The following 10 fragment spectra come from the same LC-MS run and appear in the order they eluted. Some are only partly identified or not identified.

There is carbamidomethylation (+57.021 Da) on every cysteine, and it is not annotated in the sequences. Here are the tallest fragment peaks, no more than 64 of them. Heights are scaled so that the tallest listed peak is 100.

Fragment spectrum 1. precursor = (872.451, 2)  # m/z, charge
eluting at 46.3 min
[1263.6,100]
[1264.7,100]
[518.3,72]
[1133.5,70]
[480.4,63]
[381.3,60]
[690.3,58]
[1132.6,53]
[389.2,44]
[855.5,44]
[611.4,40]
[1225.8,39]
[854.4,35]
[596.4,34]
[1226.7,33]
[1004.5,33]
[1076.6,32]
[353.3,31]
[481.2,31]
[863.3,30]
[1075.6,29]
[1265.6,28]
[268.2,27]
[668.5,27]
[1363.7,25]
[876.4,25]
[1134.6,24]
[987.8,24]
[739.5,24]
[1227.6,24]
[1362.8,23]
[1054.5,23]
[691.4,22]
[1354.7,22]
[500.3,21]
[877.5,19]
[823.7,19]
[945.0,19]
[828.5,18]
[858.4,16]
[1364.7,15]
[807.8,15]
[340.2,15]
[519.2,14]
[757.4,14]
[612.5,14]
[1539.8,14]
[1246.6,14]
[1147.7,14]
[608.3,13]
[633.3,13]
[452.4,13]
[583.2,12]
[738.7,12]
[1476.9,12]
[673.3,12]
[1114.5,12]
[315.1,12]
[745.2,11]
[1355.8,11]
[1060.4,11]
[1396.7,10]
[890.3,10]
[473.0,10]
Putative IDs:
1) PGIIVMGAQWGDEGKGK picked at isotope +1 (near certain)
Elemental formula: C77H123N21O23S
Annotated peaks: b3 = 268.2, a4 = 353.3, b4 = 381.3, y4 = 389.2, a5 = 452.4, b5 = 480.4, y5-H2O = 500.3, y5 = 518.3, y5 13C = 519.2, b6 = 611.4, b6 13C = 612.5, y6 = 633.3, b7 = 668.5, y7-NH3 = 673.3, y7 = 690.3, y7 13C = 691.4, b8 = 739.5, y16 2+ = 823.7, y8-H2O = 858.4, p-H2O 2+ = 863.3, y8 = 876.4, y9 = 1004.5, y10 = 1075.6, y11 = 1132.6, y12-NH3 = 1246.6, y12 = 1263.6, y12 13C = 1264.7, b13 = 1354.7, b13 13C = 1355.8, y13 = 1362.8, y13 13C = 1363.7, b15 = 1539.8

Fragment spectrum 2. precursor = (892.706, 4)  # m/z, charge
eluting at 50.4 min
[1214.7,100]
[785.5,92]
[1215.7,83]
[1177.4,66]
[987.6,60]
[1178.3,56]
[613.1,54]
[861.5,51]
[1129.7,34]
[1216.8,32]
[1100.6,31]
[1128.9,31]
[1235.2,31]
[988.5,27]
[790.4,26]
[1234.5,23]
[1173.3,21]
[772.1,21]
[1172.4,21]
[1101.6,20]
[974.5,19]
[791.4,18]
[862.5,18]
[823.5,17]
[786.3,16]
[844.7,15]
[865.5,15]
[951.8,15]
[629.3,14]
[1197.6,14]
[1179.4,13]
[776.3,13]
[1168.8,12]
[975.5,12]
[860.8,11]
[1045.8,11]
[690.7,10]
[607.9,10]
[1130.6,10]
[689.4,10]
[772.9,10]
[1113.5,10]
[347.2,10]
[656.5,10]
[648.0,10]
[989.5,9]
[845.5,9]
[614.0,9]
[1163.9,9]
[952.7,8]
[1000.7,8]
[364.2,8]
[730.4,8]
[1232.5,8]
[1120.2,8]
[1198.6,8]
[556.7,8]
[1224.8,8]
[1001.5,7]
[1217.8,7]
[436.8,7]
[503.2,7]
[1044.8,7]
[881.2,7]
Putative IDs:
1) KSGAGEVTAADINPPASVTIHN[+0.9840]PDLHIATLNDDGR (toss-up)
2) KSGAGEVTAADINPPASVTIHNPDLHIATLNDDGR picked at isotope +1 (long shot)
The extra dalton could be deamidation or an isotope peak.
Annotated peaks under the best match: y3 = 347.2, b10 2+ = 436.8, b13 2+ = 607.9, y11 2+ = 613.1, b7 = 629.3, b14 2+ = 656.5, y6 = 689.4, b8 = 730.4, y22 3+ = 785.5, y7 = 790.4, y23 3+ = 823.5, y8 = 861.5, y8 13C = 862.5, y9 = 974.5, y9 13C = 975.5, b11 = 987.6, b11 13C = 988.5, b12 = 1100.6, b12 13C = 1101.6, y21-H2O 2+ = 1120.2, y21 2+ = 1128.9, y22-H2O 2+ = 1168.8, y22 2+ = 1177.4, b13-NH3 = 1197.6, b13-NH3 13C = 1198.6, b13 = 1214.7, b13 13C = 1215.7, y11 = 1224.8, y23 2+ = 1234.5

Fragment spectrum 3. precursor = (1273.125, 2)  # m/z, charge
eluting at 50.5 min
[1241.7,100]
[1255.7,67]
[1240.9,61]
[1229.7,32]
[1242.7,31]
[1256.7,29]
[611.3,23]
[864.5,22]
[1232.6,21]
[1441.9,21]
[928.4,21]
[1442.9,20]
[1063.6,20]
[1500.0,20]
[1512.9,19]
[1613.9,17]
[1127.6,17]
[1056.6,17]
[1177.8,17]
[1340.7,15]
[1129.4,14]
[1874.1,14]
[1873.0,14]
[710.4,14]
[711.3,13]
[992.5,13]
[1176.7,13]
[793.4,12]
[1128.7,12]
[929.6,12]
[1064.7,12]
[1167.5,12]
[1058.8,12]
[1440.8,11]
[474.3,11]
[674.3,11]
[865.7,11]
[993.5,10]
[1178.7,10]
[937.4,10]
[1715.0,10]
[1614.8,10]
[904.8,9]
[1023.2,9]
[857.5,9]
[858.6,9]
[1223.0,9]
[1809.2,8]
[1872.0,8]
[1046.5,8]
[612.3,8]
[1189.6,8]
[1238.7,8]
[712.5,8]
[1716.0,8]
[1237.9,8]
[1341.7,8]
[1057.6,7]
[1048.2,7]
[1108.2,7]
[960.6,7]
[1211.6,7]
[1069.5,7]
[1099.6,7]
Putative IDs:
1) TNDVAGDGTTTATVLAQ[+0.9840]AM[+15.9949]VHEGLR (very likely)
Elemental formula: C104H173N31O41S
Annotated peaks: y4 = 474.3, y5 = 611.3, y5 13C = 612.3, y6 = 710.4, y7 = 857.5, y8 = 928.4, y20 2+ = 1023.2, y21 2+ = 1058.8, y22 2+ = 1108.2, y11 = 1241.7, y11 13C = 1242.7, y12 = 1340.7, y12 13C = 1341.7, y13 = 1441.9, y13 13C = 1442.9, y14 = 1512.9, y15 = 1613.9, y15 13C = 1614.8, y16 = 1715.0, y16 13C = 1716.0, y18 = 1873.0, y18 13C = 1874.1

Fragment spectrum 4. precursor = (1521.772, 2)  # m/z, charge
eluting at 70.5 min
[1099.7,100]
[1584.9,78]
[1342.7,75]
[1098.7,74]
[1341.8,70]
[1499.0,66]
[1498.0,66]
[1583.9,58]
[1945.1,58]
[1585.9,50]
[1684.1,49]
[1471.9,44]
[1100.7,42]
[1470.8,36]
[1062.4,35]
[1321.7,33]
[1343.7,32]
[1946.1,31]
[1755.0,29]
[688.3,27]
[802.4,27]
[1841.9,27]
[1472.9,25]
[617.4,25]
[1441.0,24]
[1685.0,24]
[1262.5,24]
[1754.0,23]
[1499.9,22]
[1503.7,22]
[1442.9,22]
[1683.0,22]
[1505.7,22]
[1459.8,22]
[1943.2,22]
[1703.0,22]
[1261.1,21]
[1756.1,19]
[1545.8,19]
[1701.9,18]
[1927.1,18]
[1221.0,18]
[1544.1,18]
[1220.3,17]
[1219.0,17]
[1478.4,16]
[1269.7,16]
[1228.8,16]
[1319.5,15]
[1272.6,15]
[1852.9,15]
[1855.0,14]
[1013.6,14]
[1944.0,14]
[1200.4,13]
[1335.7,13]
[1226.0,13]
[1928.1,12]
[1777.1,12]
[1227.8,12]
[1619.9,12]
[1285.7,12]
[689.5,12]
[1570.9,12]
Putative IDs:
1) AVGIDLGTTN[+0.9840]SCVAVLEGGEPTVIANAEGAR (very likely)
Elemental formula: C127H212N36O48S
Annotated peaks: y6 = 617.4, y7 = 688.3, b11-NH3 = 1013.6, y11 = 1098.7, y12 = 1227.8, y25-H2O 2+ = 1228.8, b13-NH3 = 1272.6, y14 = 1341.8, b14-H2O = 1342.7, b14-H2O 13C = 1343.7, b15 = 1459.8, y15 = 1470.8, y16 = 1583.9, y17 = 1683.0, b17 = 1701.9, b17 13C = 1703.0, y18 = 1754.0, y18 13C = 1755.0, y19 = 1852.9, b20 = 1945.1, b20 13C = 1946.1

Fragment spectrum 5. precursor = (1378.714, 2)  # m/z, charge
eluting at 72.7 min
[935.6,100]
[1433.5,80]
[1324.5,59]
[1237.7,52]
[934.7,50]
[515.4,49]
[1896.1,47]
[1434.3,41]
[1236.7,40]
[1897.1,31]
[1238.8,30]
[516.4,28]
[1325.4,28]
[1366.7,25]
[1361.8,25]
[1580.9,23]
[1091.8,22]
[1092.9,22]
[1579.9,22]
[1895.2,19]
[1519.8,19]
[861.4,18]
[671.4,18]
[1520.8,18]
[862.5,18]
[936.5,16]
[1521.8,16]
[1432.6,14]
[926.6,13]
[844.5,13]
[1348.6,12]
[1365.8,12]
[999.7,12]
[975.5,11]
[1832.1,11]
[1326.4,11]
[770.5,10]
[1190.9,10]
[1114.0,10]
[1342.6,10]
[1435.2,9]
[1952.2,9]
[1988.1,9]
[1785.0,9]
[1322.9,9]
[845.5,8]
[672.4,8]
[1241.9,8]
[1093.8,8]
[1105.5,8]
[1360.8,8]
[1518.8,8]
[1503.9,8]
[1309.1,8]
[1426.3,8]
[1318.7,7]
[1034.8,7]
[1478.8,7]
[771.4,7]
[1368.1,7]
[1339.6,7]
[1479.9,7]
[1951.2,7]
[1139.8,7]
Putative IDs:
1) NDVLAANYPFATIEPNVGVVGVPDQR picked at isotope +1 (very likely)
Elemental formula: C123H191N33O39
Annotated peaks: y4 = 515.4, y6 = 671.4, y6 13C = 672.4, y7 = 770.5, b8-NH3 = 844.5, b8-NH3 13C = 845.5, b8 = 861.4, y9 = 926.6, b10 = 1105.5, y11 = 1139.8, y12 = 1236.7, y13 = 1365.8, y14 = 1478.8, y14 13C = 1479.9, b14 = 1519.8, b14 13C = 1520.8, y15 = 1579.9, y15 13C = 1580.9, y18 = 1895.2

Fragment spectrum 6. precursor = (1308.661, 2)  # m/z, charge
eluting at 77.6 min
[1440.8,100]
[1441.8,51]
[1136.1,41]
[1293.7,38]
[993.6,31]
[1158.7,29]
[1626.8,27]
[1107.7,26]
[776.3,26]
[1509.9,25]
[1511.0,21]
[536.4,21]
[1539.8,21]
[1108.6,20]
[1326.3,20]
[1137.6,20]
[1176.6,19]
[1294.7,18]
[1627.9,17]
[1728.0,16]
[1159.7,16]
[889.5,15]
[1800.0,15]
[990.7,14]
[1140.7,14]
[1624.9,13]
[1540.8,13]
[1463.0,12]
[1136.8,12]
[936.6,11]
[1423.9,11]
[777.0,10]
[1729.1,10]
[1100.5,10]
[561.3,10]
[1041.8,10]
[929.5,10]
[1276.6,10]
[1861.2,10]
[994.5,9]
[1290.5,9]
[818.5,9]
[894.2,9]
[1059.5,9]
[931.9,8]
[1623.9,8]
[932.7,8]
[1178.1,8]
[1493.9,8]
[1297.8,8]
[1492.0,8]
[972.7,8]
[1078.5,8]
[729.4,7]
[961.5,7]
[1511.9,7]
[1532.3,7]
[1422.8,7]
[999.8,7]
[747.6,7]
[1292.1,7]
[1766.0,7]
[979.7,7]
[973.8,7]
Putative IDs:
1) AYAAAIEQATSVFWNGPM[+15.9949]GVFEIK (very likely)
Elemental formula: C121H178N28O35S
Annotated peaks: y4 = 536.4, b6 = 561.3, b8 = 818.5, b9 = 889.5, y8 = 936.6, b10-H2O = 972.7, b10 = 990.7, y9 = 993.6, y9 13C = 994.5, b11-H2O = 1059.5, y10 = 1107.7, y10 13C = 1108.6, b12-H2O = 1158.7, b12 = 1176.6, y11-NH3 = 1276.6, y11 = 1293.7, y11 13C = 1294.7, y12-H2O = 1422.8, y12 = 1440.8, y12 13C = 1441.8, b14-H2O = 1492.0, b14 = 1509.9, b14 13C = 1511.0, y13 = 1539.8, y13 13C = 1540.8, b15 = 1623.9, y14 = 1626.8, y14 13C = 1627.9, y15 = 1728.0, y15 13C = 1729.1

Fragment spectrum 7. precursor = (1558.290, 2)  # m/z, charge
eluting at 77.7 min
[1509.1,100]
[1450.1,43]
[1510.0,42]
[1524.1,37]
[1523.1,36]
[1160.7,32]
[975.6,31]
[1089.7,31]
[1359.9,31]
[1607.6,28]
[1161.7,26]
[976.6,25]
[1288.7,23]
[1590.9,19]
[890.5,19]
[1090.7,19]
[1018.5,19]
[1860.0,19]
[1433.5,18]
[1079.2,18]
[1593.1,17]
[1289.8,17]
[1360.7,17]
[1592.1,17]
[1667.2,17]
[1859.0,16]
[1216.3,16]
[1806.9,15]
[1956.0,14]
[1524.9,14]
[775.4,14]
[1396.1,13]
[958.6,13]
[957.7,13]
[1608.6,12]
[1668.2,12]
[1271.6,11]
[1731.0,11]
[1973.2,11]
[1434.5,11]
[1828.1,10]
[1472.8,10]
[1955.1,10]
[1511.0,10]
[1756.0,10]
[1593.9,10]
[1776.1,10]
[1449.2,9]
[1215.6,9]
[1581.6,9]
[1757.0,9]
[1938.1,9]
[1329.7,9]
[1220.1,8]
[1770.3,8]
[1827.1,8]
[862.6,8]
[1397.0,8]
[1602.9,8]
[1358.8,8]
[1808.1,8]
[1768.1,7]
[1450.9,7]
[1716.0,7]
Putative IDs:
1) ASEILYGQIPALEQELAQAAQDEQEITR picked at isotope +1 (toss-up)
2) ASEILYGQIPALEQ[+0.9840]ELAQAAQDEQEITR (long shot)
3) ASEILYGQIPALEQELAQ[+0.9840]AAQDEQEITR (long shot)
The extra dalton could be deamidation or an isotope peak.
Annotated peaks under the best match: y6 = 775.4, b8 = 862.6, y7 = 890.5, b9-H2O = 957.7, b9-NH3 = 958.6, b9 = 975.6, y8 = 1018.5, y9 = 1089.7, y9 13C = 1090.7, y10 = 1160.7, y10 13C = 1161.7, y11-NH3 = 1271.6, y11 = 1288.7, y11 13C = 1289.8, y12 = 1359.9, y12 13C = 1360.7, y13 = 1472.8, b16 = 1756.0, b16 13C = 1757.0, b17 = 1827.1, b17 13C = 1828.1, y16 = 1859.0, y16 13C = 1860.0, b18-NH3 = 1938.1, b18 = 1955.1, b18 13C = 1956.0

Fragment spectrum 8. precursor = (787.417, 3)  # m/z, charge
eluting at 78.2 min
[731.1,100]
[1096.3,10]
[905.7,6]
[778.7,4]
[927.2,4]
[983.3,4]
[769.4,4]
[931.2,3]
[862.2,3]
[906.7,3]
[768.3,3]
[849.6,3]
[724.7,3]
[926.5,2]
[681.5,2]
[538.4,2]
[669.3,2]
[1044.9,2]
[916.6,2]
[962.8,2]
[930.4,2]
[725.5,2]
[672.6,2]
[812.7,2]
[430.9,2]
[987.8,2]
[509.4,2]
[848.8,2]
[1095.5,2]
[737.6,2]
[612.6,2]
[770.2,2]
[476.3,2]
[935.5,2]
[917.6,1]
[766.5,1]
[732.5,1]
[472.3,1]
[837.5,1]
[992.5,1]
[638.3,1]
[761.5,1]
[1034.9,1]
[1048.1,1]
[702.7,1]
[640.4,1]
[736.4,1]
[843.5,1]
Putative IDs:
1) GIPQIEVSFDIDAN[+0.9840]GIVHVHAK (toss-up)
Annotated peaks: y20 3+ = 731.1, y16 2+ = 862.2, y17 2+ = 926.5, y18 2+ = 983.3

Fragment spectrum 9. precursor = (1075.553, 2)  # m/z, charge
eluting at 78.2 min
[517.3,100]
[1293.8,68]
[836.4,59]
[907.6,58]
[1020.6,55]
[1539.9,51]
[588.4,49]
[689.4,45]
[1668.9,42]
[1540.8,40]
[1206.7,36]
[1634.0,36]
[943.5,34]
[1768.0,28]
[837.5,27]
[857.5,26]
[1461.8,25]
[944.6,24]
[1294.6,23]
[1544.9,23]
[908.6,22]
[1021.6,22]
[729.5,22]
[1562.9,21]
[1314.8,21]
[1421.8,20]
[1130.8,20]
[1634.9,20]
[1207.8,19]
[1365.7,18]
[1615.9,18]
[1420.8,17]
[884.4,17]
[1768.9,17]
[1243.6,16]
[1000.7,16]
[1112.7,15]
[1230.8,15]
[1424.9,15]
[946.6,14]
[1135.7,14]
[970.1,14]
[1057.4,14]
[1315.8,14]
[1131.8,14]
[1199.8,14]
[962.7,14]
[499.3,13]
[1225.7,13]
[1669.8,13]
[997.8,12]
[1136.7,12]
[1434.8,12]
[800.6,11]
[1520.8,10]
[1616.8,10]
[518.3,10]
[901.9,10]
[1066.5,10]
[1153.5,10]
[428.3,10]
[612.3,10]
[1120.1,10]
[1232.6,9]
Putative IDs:
1) IIGVVEN[+0.9840]MSWLAFTAPDTGK (very likely)
Elemental formula: C98H152N22O30S
Annotated peaks: y5 = 517.3, y5 13C = 518.3, y6 = 588.4, y7 = 689.4, y8 = 836.4, y8 13C = 837.5, b8 = 857.5, y16 2+ = 884.4, y9 = 907.6, y9 13C = 908.6, b9 = 944.6, y18 2+ = 962.7, y10 = 1020.6, y10 13C = 1021.6, p-H2O 2+ = 1066.5, b10-H2O = 1112.7, b10 = 1130.8, b10 13C = 1131.8, y11 = 1206.7, y11 13C = 1207.8, b11-H2O = 1225.7, y12 = 1293.8, y12 13C = 1294.6, b12 = 1314.8, b12 13C = 1315.8, y13 = 1424.9, b13 = 1461.8, y14 = 1539.9, y14 13C = 1540.8, b14-H2O = 1544.9, b14 = 1562.9, b15-H2O = 1615.9, b15-H2O 13C = 1616.8, b15 = 1634.0, b15 13C = 1634.9, y15 = 1668.9, y15 13C = 1669.8, y16 = 1768.0, y16 13C = 1768.9

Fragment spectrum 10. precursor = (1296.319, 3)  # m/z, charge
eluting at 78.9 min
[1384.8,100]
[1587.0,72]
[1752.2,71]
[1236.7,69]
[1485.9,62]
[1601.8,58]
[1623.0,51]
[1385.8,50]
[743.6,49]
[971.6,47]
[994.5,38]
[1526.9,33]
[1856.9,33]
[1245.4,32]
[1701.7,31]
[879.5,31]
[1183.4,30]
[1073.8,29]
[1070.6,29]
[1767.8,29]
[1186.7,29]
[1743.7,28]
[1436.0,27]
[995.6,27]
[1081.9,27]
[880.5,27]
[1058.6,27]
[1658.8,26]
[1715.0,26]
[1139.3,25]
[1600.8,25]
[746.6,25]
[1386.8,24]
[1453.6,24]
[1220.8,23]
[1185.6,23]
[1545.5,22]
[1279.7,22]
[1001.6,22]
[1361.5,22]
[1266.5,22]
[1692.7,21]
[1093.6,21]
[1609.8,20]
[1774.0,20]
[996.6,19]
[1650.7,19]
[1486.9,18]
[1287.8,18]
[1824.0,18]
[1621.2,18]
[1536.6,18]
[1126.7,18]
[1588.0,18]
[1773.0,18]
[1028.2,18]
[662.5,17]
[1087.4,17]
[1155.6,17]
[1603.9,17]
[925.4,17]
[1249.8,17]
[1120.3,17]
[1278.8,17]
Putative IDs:
1) GITITSAATTTFWHDTQIN[+0.9840]IIDTPGHVDFTVEVER (long shot)
Annotated peaks: y13 2+ = 743.6, y7 = 879.5, y17 2+ = 971.6, y8 = 994.5, y8 13C = 995.6, y18 2+ = 1028.2, y9 = 1093.6, y11 = 1287.8, y12 = 1384.8, y12 13C = 1385.8, y13 or y25 2+ = 1485.9, y26 2+ = 1536.6, y27 2+ = 1587.0, y14 = 1600.8, b15 = 1603.9, y30 2+ = 1701.7, y31 2+ = 1752.2, b34 2+ = 1856.9

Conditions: Species: Cutibacterium granulosum DSM 20700. The digest was prepared with trypsin. MS2 spectra: CID, acquired on Orbitrap Fusion Lumos. Fragments were measured at unit resolution, so match them within 0.5 m/z.